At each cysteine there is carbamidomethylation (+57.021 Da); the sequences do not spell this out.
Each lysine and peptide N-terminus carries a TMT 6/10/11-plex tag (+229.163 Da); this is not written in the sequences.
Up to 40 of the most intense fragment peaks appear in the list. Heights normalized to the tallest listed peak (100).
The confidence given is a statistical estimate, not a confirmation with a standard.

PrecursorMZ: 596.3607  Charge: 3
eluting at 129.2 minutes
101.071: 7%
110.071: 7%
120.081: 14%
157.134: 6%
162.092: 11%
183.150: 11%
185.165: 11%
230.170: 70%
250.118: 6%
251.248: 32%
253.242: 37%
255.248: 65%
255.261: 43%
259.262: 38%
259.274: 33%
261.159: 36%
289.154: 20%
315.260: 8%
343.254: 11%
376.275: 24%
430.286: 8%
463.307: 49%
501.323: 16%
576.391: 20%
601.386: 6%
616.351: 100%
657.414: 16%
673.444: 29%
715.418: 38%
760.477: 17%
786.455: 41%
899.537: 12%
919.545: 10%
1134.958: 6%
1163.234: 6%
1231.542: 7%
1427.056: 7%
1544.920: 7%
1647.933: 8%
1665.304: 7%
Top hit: LSAN(+0.98)VALQSPISK
Probability correct: 99%
Alternative assignments: none found
Mods: deamidation on N4
Elemental formula: C74[13C]8H141N17[15N]2O24
Calculated monoisotopic mass: 1786.0606 Da
Error: -0.2 ppm
Explained intensity: 50%
Bonds covered: 12 of 12
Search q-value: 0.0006
Measured neutral mass: 1786.060 Da
Order not fixed by the main ion series: none
Peak assignments:
101.071	immonium Q
230.170	whole tag
315.260	a1
343.254	b1
376.275	y1
430.286	b2
463.307	y2
501.323	b3
576.391	y3
616.351	b4
673.444	y4
715.418	b5
760.477	y5
786.455	b6
899.537	b7

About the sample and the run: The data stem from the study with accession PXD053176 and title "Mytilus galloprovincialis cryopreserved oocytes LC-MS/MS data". Source organism: Mytilus galloprovincialis. Sample conditions: material: oocytes; multiplexed conditions: seawater control, DMSO 1.5 M, ethylene glycol 1.5 M, each cryoprotectant with flash freezing or monitored slow freezing; fraction: 6. The peptides come from proteins digested with trypsin. What were the spectra measured on? LTQ Orbitrap Elite.